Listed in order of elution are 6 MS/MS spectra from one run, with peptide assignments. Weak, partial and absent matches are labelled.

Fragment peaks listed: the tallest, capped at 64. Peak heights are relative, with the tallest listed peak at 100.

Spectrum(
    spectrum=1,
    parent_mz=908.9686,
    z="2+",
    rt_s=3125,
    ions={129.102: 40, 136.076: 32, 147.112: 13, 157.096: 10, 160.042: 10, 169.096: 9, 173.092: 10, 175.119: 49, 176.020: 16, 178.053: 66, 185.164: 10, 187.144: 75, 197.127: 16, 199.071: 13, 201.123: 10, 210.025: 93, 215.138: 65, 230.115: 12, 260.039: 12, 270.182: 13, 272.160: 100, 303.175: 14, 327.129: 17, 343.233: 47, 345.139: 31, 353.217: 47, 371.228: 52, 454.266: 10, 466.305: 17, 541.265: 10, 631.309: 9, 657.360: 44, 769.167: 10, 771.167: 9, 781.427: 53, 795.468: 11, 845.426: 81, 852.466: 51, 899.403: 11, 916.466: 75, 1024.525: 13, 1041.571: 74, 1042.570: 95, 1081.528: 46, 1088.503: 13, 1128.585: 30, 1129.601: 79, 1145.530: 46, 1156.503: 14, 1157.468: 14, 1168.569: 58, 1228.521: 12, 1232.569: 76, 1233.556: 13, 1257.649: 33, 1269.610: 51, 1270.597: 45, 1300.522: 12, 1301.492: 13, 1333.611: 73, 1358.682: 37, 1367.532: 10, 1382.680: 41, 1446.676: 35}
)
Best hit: TIGVLTSGGDAPGM[+15.9949]NAAIR [highly likely, 90%]
Mods: oxidation on M14
Error: +4.3 ppm
Order not fixed by the main ion series: T1-I2, G9-D10, P12-I18
Assigned peaks: y1 (175.119), y8 (845.426), y9 (916.466), y11 (1088.503), y12 (1145.530), y13 (1232.569), y14 (1333.611), y15 (1446.676), b2 (215.138), b3 (272.160), b4 (371.228), y8-CH4SO (781.427), y9-CH4SO (852.466), y12-CH4SO (1081.528), y13-CH4SO (1168.569), y14-CH4SO (1269.610), b2-H2O (197.127), b4-H2O (353.217), b5-H2O (466.305), a2 (187.144), a4 (343.233), internal IGV (270.182)

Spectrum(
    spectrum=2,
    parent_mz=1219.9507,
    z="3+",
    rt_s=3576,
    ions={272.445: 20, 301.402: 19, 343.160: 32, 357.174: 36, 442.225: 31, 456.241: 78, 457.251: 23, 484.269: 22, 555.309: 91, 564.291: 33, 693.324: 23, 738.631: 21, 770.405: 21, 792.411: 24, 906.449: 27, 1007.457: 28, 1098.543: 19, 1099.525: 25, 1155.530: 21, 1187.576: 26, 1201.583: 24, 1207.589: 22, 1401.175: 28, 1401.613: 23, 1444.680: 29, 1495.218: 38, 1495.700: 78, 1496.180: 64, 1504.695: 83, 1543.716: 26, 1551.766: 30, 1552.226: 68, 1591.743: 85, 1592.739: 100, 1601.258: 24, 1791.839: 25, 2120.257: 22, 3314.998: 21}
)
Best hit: LAGDVVITSTATTQGVHDVTVSPATNNTNVEGSTTAK picked at isotope +1 [highly likely, 90%]
Mods: none
Order not fixed by the main ion series: L1-D4, T10-V19, T20-V21, P23-T28, G32-K37
Assigned peaks: y6 (564.291), y7 (693.324), y8 (792.411), y9 (906.449), y15 (1504.695), y16 (1591.743), y18 (1791.839), y28++ (1401.175), y29++ (1444.680), y30++ (1495.218), y31++ (1551.766), y32++ (1601.258), b4 (357.174), b5 (456.241), b6 (555.309), internal NVE (343.160), y16 13C (1592.739)

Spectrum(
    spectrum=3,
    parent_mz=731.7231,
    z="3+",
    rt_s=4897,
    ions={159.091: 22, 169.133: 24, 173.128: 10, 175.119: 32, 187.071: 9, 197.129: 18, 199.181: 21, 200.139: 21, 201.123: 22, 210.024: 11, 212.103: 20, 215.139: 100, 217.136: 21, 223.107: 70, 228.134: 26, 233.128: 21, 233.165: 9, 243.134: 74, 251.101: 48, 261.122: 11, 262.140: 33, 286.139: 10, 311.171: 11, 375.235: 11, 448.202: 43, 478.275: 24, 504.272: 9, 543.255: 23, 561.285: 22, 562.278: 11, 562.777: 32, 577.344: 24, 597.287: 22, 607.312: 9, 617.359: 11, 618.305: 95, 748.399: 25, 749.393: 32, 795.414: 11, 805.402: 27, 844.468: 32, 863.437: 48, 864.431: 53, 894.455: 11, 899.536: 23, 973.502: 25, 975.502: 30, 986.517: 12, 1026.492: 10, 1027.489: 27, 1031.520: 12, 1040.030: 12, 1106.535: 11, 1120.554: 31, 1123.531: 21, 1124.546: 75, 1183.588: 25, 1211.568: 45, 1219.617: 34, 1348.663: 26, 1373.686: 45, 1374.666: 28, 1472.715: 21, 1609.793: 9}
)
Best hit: IEAGVIHVGDEVEILGLGEDK picked at isotope +1 [almost certain, 99%]
Mods: none
Order not fixed by the main ion series: A3-I6, G9-E11, G18-E19, D20-K21
Assigned peaks: y2 (262.140), y4 (448.202), y5 (561.285), y6 (618.305), y8 (844.468), y9 (973.502), y13 (1373.686), y14 (1472.715), y15 (1609.793), y15++ (805.402), y19++ (975.502), y20++ (1040.030), b2 (243.134), b11 (1120.554), b12 (1219.617), b13 (1348.663), y20-NH3++ (1031.520), a2 (215.139), internal AGV (228.134)

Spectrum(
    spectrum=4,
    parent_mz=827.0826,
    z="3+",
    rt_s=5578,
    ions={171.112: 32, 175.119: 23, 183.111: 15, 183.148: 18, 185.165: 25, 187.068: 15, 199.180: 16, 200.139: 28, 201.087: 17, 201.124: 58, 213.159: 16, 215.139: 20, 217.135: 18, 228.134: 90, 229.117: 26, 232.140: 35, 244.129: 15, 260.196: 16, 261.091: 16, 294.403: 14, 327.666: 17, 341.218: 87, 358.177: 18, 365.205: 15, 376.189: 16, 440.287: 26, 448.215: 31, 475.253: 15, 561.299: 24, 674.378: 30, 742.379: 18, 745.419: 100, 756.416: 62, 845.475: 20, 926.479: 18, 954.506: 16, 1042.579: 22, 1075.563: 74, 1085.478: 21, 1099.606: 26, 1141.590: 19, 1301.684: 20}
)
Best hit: EMLN[+0.9840]PTSAIAGM[+15.9949]GLGSSVALITDGR picked at isotope +1 [about even, 45%]; else EMLNPTSAIAGM[+15.9949]GLGSSVALITDGR picked at isotope +2 [about even, 40%]
Either deamidation, or the instrument picked a heavier isotope.
Assigned peaks, assuming the first: y1 (175.119), y2 (232.140), y4 (448.215), y5 (561.299), y6 (674.378), y7 (745.419), y11 (1075.563), b2 (261.091), internal GLG (228.134)

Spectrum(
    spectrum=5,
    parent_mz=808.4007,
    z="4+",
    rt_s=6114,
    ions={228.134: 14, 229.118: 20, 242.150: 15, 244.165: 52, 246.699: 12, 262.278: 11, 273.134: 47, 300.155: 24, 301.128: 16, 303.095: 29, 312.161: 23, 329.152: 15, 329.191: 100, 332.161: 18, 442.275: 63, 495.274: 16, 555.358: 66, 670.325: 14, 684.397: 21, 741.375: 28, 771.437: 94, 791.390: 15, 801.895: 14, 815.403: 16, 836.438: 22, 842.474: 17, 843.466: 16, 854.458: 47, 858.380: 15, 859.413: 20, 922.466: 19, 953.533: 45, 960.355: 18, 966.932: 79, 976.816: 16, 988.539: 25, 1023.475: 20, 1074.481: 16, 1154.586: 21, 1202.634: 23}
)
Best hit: EGIIQEALVETIGC[+57.0215]SGMTHSAAMASEILPGR picked at isotope +2 [highly likely, 90%]
Mods: carbamidomethylation on C14
Order not fixed by the main ion series: E1-I3, I4-A7, E10-T11, G13-H19, S20-M23, P29-R31
Assigned peaks: y3 (329.191), y4 (442.275), y5 (555.358), y6 (684.397), y7 (771.437), y8 (842.474), y12 (1202.634), y19++ (966.932), y20++ (1023.475), b3 (300.155), b7 (741.375), b8 (854.458), b9 (953.533), y3-NH3 (312.161), b8-H2O (836.438), internal VE (229.118), internal IQ (242.150)

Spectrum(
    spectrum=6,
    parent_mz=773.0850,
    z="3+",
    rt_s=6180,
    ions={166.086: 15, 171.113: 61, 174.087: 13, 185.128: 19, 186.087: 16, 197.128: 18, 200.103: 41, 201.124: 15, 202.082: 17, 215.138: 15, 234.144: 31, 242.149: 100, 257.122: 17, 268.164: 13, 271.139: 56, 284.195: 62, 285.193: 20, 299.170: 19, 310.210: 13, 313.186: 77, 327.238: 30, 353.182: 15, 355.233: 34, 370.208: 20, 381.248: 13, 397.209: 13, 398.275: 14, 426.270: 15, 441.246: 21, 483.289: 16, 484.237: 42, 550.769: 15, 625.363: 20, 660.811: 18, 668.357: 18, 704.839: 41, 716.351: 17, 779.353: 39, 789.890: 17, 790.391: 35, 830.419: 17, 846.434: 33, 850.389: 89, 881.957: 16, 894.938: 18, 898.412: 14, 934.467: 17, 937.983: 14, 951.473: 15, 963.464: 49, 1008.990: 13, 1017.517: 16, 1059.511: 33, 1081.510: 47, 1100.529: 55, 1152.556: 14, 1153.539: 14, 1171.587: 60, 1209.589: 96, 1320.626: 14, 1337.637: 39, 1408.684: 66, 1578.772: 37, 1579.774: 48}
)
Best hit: IGIAAQALGIAQGAFEHALSYSK picked at isotope +1 [almost certain, 99%]
Mods: none
Order not fixed by the main ion series: I1-G2, G9-I10, E16-H17, S22-K23
Assigned peaks: y2 (234.144), y3 (397.209), y4 (484.237), y5++ (299.170), y6 (668.357), y8 (934.467), y9 (1081.510), y10 (1152.556), y11 (1209.589), y12 (1337.637), y13 (1408.684), y13++ (704.839), y15 (1578.772), y15++ (789.890), y16++ (846.434), y17++ (881.957), b2 (171.113), b3 (284.195), b4 (355.233), b5 (426.270), b7 (625.363), y12-NH3 (1320.626), y12-NH3++ (660.811), a4 (327.238), a5 (398.275), internal GIA (242.149), internal AQG (257.122), internal AAQ (271.139), internal QAL (313.186), internal QALG (370.208), y15++ 13C (790.391), y15 13C (1579.774)

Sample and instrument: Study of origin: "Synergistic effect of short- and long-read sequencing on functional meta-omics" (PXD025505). The study compares short-read, long-read and hybrid metagenomic assemblies for gene and protein prediction. For one human fecal sample from a healthy volunteer, metatranscriptomic and metaproteomic data were used to check the metagenome-based protein predictions. The single metaproteomic run is searched against the predicted protein databases. Conditions of this sample: organism: human gut metagenome; material: feces; clinical group: healthy; extract: protein fraction from sequential DNA/RNA/protein extraction, in-gel tryptic digest. The proteins were cleaved with trypsin. Recorded on Q Exactive HF.